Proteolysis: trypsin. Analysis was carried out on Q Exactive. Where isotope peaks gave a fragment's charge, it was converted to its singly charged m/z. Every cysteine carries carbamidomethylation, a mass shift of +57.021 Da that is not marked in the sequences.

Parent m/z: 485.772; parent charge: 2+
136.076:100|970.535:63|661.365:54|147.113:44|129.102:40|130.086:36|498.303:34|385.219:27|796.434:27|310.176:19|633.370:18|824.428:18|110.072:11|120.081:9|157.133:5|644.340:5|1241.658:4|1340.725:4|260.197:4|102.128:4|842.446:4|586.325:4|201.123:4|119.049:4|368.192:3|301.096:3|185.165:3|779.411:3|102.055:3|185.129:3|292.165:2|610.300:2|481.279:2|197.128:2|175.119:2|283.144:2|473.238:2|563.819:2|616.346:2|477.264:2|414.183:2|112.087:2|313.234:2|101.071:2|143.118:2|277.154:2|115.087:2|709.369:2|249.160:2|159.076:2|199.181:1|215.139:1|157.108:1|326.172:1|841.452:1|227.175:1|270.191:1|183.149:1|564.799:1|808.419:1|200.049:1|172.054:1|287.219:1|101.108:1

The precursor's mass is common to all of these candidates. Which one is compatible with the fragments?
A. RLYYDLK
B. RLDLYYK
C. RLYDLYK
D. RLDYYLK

B: RLDLYYK.

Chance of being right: 0.99
Peak identities: 136.076 is immonium Y; 970.535 is precursor; 661.365 is b5; 147.113 is y1; 129.102 is y1-H2O; 130.086 is y1-NH3; 498.303 is b4; 385.219 is b3; 796.434 is a6; 310.176 is y2; 633.370 is a5; 824.428 is b6; 644.340 is b5-NH3; 586.325 is y4; 368.192 is b3-NH3; 292.165 is y2-H2O; 481.279 is b4-NH3; 473.238 is y3; 112.087 is immonium R-NH3; 277.154 is internal LY; 249.160 is internal LY-CO; 270.191 is b2; 101.108 is immonium K